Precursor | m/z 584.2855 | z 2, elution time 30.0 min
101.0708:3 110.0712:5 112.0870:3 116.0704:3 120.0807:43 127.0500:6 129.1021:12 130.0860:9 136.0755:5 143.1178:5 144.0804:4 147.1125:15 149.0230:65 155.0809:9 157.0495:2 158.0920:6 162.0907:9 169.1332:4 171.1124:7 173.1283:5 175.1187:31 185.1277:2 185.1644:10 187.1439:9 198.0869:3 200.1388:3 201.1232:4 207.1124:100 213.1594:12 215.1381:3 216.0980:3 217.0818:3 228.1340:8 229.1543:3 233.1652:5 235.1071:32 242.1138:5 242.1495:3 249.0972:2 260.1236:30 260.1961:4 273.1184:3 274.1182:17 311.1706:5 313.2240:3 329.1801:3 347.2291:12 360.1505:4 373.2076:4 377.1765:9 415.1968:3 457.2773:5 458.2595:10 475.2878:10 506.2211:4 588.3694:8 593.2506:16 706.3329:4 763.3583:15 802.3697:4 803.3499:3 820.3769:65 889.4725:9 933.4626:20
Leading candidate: SFIGGLSESDR (confidence 0.99)
Formula: C49H78N14O19 | Intensity explained: 54% | Bond coverage: 8 of 10 | Taxon: Haemonchus contortus | Order not fixed by the main ion series: S1-F2, S9-D10
Assignments:
112.0870 imm R-NH3
120.0807 imm F
143.1178 internal IG-CO
158.0920 y1-NH3
171.1124 internal IG
173.1283 internal LS-CO
175.1187 y1
201.1232 internal LS
207.1124 a2
217.0818 internal SE
228.1340 internal IGG
235.1071 b2
273.1184 y2-NH3
360.1505 y3-NH3
377.1765 y3
506.2211 y4
593.2506 y5
706.3329 y6
763.3583 y7
802.3697 y8-H2O
803.3499 y8-NH3
820.3769 y8
933.4626 y9

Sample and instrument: Material from Haemonchus contortus was analysed. Experimental condition: material: excretory-secretory products. Protease for the digest: trypsin. Fragmentation: HCD; instrument: Q Exactive.